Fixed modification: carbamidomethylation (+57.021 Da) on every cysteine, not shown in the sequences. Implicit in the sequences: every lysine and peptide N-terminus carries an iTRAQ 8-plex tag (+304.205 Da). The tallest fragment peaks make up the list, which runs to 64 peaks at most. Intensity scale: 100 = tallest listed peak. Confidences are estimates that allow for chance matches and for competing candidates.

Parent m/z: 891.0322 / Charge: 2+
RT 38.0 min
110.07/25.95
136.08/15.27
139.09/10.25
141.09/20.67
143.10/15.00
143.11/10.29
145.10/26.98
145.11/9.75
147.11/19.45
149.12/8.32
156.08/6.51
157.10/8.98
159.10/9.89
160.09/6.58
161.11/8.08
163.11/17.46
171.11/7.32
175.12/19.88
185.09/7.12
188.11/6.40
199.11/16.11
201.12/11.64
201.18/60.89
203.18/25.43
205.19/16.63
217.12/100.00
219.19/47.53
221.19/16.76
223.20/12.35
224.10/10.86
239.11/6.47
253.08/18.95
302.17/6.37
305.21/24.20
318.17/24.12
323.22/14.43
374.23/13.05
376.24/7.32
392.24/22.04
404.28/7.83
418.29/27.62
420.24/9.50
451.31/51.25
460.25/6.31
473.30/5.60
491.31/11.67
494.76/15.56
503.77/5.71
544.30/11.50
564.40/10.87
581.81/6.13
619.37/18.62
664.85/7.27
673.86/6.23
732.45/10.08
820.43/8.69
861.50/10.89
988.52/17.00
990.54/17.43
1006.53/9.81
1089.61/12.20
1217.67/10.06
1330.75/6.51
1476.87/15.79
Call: SVQLEEVQIK, probability 99%
Modifications: only the fixed ones | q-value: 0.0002 | Taxon: Penaeus vannamei | Order not fixed by the main ion series: none
Ion assignments: b1 = 392.24, y1 = 451.31, b2-H2O = 473.30, b2 = 491.31, y2 = 564.40, b3 = 619.37, b4 = 732.45, b5 = 861.50, b6 = 990.54, b7 = 1089.61, b8 = 1217.67, b9 = 1330.75

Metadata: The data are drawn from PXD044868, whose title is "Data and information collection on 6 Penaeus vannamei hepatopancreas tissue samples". The biological source of the sample is Penaeus vannamei. The sample: material: hepatopancreas; treatment: white spot syndrome virus infection; time: 12 h post infection. The digestion used trypsin. Tandem mass spectra were obtained on Q Exactive HF.